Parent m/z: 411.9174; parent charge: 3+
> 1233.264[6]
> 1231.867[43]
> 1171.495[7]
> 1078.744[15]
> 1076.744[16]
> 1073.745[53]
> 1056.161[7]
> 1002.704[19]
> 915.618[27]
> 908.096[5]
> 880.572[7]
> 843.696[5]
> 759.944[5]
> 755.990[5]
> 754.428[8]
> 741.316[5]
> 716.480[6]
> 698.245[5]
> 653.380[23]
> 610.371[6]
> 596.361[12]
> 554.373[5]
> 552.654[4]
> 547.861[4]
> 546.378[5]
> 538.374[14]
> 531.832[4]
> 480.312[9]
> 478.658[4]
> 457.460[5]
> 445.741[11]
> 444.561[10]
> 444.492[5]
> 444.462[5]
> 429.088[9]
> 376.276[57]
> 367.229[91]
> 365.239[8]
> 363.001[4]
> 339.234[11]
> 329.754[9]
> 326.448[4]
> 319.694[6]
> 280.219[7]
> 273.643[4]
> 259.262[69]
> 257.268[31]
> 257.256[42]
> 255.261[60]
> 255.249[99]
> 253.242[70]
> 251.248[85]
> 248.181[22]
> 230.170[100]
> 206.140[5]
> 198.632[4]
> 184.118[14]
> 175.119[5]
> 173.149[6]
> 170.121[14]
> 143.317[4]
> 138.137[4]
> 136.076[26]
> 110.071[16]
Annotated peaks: 110.071 is immonium H; 136.076 is immonium Y; 184.118 is b1++; 230.170 is tag ion; 319.694 is b4++; 339.234 is a1+; 367.229 is b1+; 376.276 is y1+; 480.312 is b2+; 596.361 is y3+; 653.380 is y4+; 754.428 is y5+
Putative peptide: (+229.16)-HITGGYK(+229.16)
Reliability: 0.95
Other candidates: -
Modifications: a TMT 6/10/11-plex tag on the N-terminus and a TMT 6/10/11-plex tag on K7; Elemental formula: C51[13C]8H94N12[15N]2O14; Calculated mass: 1232.7283 Da; Intensity explained: 30%; Bonds covered: 5 of 6; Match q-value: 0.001; Observed mass: 1232.730 Da; Residues whose order the peaks leave open: G5-Y6

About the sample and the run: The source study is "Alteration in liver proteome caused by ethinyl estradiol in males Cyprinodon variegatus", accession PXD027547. The sample originates from Cyprinodon variegatus. Sample conditions: run type: fraction series; material: liver; sex: male; TMT mix: 5 ethinyl estradiol 100 ng/L pools and 5 solvent control (DMSO) pools; time: 7 days exposure. Protease: trypsin. Instrument for these spectra: LTQ Orbitrap Elite.